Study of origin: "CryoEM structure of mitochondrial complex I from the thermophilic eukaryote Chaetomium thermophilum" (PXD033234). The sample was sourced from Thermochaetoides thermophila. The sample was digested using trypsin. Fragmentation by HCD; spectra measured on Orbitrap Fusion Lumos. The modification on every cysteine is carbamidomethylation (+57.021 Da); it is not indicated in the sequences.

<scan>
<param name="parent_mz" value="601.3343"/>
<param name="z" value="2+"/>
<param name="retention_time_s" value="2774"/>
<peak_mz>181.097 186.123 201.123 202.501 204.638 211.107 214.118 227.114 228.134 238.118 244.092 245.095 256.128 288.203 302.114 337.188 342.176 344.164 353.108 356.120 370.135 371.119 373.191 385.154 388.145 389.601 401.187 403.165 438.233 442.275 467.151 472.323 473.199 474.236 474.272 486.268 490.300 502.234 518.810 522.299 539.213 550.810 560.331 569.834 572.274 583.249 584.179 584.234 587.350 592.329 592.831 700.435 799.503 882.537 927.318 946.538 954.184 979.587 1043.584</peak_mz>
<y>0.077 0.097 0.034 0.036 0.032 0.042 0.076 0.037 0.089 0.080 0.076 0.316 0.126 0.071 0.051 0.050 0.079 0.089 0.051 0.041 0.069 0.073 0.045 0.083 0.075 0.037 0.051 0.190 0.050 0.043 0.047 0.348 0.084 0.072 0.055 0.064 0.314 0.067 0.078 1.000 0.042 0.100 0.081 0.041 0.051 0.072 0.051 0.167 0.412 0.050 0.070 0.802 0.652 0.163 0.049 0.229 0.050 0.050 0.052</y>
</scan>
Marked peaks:
m/z 522.299: y9++
m/z 700.435: y6
m/z 799.503: y7
m/z 587.350: y5
m/z 472.323: y4
m/z 245.095: internal-PM(+15.99)
m/z 490.300: y9-CH4SO++
m/z 946.538: y8
m/z 403.165: b4
m/z 882.537: y8-CH4SO
m/z 256.128: b3
m/z 550.810: y10++
m/z 344.164: internal-PM(+15.99)V
m/z 228.134: a3
m/z 385.154: b4-H2O
m/z 238.118: b3-H2O
m/z 518.810: y10-CH4SO++
m/z 474.236: a5
m/z 288.203: y2
m/z 592.831: prec-H2O++ isotope
m/z 502.234: b5
m/z 1043.584: y9
m/z 302.114: internal-GPM(+15.99)
m/z 572.274: internal-PM(+15.99)VLD
m/z 401.187: internal-GPM(+15.99)V
m/z 979.587: y9-CH4SO
m/z 592.329: prec-H2O++
m/z 438.233: b5-CH4SO
Candidates: {"TGPM(+15.99)VLDALLR": "99%"}
Theoretical neutral mass: 1200.6536 Da | Error: +0.3 ppm | Matched intensity: 75% | From protein: Succinate dehydrogenase [ubiquinone] iron-sulfur subunit, mitochondrial (CTHT_0054850, G0SBU7) | Residues: 84-94 | Residues the ladder does not order: A8-L9, L10-R11